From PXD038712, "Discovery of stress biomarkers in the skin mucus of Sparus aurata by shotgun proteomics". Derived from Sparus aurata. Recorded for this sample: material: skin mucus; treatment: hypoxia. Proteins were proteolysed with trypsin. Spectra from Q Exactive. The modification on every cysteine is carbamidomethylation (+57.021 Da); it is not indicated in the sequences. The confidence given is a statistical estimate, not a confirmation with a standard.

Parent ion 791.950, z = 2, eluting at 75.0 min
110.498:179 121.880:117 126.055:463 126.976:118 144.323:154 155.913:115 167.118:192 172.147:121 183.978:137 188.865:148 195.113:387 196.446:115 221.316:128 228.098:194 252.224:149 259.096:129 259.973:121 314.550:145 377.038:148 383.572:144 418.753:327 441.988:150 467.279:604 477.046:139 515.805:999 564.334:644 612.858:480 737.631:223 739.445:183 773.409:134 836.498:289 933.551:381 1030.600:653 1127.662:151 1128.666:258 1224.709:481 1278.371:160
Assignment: SSAIPPPPPPPSALVR 0.90
Formula: C73H119N19O20
Theoretical neutral mass: 1581.8879 Da
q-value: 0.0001
Source protein: RNA binding motif protein 4.3 (LOC115589474, A0A671Y0U1)
Residues: 240-255
Taxon: Sparus aurata
Residues the ladder does not order: S1-I4, P10-R16
Matched peaks: y10²⁺ = 515.805, y10 = 1030.600, y11²⁺ = 564.334, y9²⁺ = 467.279, y12 = 1224.709, y12²⁺ = 612.858, internal PP = 195.113, y9 = 933.551, y8²⁺ = 418.753, y8 = 836.498, b3-H2O = 228.098, internal PP-CO = 167.118, y7 = 739.445, y11 = 1127.662